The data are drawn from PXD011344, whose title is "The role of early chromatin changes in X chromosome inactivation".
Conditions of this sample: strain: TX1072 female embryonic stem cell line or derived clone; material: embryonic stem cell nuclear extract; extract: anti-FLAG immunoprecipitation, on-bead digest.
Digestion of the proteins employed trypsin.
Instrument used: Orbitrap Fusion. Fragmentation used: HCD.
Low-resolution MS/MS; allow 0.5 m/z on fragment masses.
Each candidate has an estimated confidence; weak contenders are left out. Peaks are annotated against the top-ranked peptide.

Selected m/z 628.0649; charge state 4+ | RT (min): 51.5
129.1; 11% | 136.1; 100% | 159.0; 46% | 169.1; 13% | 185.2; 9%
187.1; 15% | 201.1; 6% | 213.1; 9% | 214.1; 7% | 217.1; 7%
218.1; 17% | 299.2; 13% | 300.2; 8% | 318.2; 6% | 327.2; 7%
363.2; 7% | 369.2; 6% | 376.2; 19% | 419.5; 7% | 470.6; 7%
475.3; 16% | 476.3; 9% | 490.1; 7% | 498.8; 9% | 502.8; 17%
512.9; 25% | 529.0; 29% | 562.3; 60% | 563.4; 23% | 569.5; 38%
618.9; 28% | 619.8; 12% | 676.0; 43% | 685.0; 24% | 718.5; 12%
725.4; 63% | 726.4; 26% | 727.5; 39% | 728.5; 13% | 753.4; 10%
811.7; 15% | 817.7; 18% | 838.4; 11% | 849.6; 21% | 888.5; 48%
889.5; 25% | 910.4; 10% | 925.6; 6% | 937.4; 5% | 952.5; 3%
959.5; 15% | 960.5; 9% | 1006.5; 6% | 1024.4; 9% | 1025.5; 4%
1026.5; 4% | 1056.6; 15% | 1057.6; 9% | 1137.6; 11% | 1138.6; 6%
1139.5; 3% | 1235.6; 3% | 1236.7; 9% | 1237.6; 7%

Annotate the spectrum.
ion	m/z
y2 +AK	218.1
y4 +SA	376.2
y5 +V	475.3
y6 +S	562.3
y7 +Y	725.4
y7^2+	363.2
y8 +Y	888.5
y9 +A	959.5
y10 +P	1056.6
y10^2+	529.0
b2 +AS	159.0
b8	838.4
b9 +S	925.6
b10 +V	1024.4
b10^2+	512.9
b11 +L	1137.6
b11^2+	569.5
b12 +V	1236.7
b12^2+	618.9
b13^2+ +N	676.0
b14^2+ +C	727.5
b16^2+ +PA	811.7
y2-NH3	201.1
b10-H2O	1006.5
b14-H2O^2+	718.5
Y immonium	136.1
y6 M+1	563.4
y7 M+1	726.4
y8 M+1	889.5
y9 M+1	960.5
b10 M+1	1025.5
y10 M+1	1057.6
b11 M+1	1138.6
b12 M+1	1237.6

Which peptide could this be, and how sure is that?
ASDHKEAVSVLVNCPAYYSVSAAK (confidence 99%)

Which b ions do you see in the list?
b2, b8, b9, b10, b11, b12, b13, b14 and b16.

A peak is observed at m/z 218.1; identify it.
Identity of m/z 218.1: y2 - the last 2 residues (AK), charge 1+.

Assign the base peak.
That peak, m/z 136.1, is Y immonium: the immonium ion of tyrosine.

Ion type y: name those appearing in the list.
y2, y4, y5, y6, y7, y8, y9 and y10.